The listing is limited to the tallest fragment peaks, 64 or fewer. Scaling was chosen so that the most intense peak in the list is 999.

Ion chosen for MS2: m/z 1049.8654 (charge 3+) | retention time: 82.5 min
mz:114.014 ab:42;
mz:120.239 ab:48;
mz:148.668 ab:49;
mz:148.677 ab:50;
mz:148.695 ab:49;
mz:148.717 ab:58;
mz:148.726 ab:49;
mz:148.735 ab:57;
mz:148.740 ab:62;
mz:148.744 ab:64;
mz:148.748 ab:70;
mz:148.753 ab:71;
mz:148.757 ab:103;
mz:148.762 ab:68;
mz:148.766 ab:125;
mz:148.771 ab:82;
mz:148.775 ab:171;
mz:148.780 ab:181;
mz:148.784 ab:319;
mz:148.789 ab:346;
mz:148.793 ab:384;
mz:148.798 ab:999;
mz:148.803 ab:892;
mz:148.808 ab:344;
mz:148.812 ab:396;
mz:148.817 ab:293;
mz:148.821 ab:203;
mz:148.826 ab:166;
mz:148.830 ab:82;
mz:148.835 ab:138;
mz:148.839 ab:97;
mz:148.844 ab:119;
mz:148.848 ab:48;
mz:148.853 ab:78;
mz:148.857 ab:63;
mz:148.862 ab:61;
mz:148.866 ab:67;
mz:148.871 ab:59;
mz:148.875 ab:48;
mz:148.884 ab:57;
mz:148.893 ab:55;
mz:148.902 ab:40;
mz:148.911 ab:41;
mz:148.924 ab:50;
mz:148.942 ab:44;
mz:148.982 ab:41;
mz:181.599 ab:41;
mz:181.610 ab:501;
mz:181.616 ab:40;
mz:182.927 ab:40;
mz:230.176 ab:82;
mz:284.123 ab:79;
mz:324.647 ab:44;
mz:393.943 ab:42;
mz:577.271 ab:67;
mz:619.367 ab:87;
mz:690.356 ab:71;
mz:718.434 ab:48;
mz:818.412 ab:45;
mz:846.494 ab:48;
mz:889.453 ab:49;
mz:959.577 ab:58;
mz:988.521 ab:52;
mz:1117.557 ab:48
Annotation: 577.271 (b6), 619.367 (y3), 690.356 (b7), 718.434 (y4), 818.412 (b8), 846.494 (y5), 889.453 (b9), 959.577 (y6), 988.521 (b10), 1117.557 (b11)
Suggested sequence: HGGPEVLQAVEFTPADPAENEIQVENK(tmt)
ID confidence: high
Molecular formula: C135[13C]4H216N35[15N]O47
Matched intensity: 7%
Backbone bonds with an ion: 10 of 26
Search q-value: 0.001
From protein: Quinone oxidoreductase 1 (qorA, P28304)
Location: 10-36
Taxon: Escherichia coli

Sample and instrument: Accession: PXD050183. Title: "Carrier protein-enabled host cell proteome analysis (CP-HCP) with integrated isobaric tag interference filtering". Organism(s): Escherichia coli. Sample conditions: strain: DH5-alpha; material: cell lysate digest; medium: LB broth. Proteins were subjected to digestion with trypsin. Peptides were fragmented with HCD and the spectra were recorded on Orbitrap Fusion.